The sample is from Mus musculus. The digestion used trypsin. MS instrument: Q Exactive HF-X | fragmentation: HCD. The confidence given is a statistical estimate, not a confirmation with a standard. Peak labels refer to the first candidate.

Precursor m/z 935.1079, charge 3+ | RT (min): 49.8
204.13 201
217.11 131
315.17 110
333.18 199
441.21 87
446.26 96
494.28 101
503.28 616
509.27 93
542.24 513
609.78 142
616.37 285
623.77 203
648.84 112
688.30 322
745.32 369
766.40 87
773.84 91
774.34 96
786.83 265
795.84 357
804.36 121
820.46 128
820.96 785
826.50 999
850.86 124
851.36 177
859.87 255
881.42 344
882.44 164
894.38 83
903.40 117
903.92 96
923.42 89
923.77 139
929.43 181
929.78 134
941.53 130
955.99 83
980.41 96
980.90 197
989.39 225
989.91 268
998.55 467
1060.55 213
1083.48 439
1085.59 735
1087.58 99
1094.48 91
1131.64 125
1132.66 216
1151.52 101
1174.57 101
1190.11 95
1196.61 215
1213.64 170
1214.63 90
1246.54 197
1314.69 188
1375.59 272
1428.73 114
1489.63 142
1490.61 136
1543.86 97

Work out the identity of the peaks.
204.13 = y2, 333.18 = y3, 446.26 = y4, 503.28 = y5, 616.37 = y6, 826.50 = y8, 941.53 = y9, 998.55 = y10, 1085.59 = y11, 1213.64 = y12, 1314.69 = y13, 1428.73 = y14, 494.28 = b4, 766.40 = b8, 881.42 = b9, 441.21 = b9(2+), 1083.48 = b11, 542.24 = b11(2+), 1246.54 = b12, 623.77 = b12(2+), 1375.59 = b13, 688.30 = b13(2+), 1489.63 = b14, 745.32 = b14(2+), 795.84 = b15(2+), 859.87 = b16(2+), 1094.48 = b21(2+), 315.17 = y3-H2O, 1196.61 = y12-NH3, 648.84 = y13-H2O(2+), 786.83 = b15-H2O(2+), 850.86 = b16-H2O(2+), 851.36 = b16-NH3(2+), 894.38 = b17-H2O(2+), 980.41 = b19-H2O(2+), 980.90 = b19-NH3(2+), 929.43 = precursor-NH3(3+)

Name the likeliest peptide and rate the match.
LSRHGSGADSDYENTQSGDPLLGLEGK
ID confidence: 0.99

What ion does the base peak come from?
m/z 826.50 = y8; the last 8 residues (PLLGLEGK), charge 1+.

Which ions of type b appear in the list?
b4, b8, b9, b11, b12, b13, b14, b15, b16 and b21.